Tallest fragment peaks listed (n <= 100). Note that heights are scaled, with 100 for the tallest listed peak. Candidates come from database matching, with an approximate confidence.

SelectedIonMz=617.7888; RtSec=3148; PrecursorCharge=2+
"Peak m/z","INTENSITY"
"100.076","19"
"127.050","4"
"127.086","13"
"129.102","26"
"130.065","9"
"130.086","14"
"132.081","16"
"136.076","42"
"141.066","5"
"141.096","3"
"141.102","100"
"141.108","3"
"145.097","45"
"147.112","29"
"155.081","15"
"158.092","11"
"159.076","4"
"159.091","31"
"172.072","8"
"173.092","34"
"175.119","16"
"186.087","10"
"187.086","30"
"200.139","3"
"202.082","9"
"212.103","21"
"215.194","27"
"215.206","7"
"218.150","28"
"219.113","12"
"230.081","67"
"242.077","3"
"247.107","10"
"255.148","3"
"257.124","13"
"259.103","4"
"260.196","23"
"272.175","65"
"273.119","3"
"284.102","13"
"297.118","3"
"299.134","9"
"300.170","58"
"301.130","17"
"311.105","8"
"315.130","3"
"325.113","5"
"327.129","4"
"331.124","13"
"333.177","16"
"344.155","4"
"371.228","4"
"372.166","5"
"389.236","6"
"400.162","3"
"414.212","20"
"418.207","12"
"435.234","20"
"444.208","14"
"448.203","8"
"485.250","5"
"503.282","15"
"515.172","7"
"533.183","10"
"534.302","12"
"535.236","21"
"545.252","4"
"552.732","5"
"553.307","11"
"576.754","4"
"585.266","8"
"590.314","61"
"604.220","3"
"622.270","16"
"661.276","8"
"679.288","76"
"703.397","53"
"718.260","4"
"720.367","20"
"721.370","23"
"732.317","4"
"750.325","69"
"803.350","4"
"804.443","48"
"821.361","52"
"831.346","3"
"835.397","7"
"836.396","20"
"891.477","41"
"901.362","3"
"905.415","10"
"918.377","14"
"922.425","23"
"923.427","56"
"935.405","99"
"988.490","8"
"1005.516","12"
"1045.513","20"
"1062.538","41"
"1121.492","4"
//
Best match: LWNAAGSSDDAK - confident, 99%
Mods: none
Monoisotopic mass: 1233.5626 Da
Precursor error: +0.4 ppm
Interpreted peaks: 129.102 -> y1-H2O | 130.086 -> y1-NH3 | 147.112 -> y1 | 159.091 -> imm(W) | 200.139 -> y2-H2O | 218.150 -> y2 | 257.124 -> internal NAA | 272.175 -> a2 | 300.170 -> b2 | 333.177 -> y3 | 372.166 -> internal WNA | 414.212 -> b3 | 448.203 -> y4 | 485.250 -> b4 | 535.236 -> y5 | 552.732 -> y11-NH3^2 | 622.270 -> y6 | 661.276 -> y7-H2O | 679.288 -> y7 | 732.317 -> y8-H2O | 750.325 -> y8 | 803.350 -> y9-H2O | 821.361 -> y9 | 918.377 -> y10-NH3 | 935.405 -> y10 | 1121.492 -> y11

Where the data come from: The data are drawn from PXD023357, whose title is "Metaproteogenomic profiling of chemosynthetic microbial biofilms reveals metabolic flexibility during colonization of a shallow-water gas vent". Sample details: organism: microbial mat metagenome (Epsilon- and Gammaproteobacteria); material: filamentous microbial biofilm; setting: shallow-water marine gas vent, about 3 m depth; extract: total protein, Laemmli buffer and urea, in-gel trypsin digest; method: label-free nanoLC-MS/MS, C18, Q Exactive HF, data-dependent acquisition. Peptides were generated by digestion with trypsin.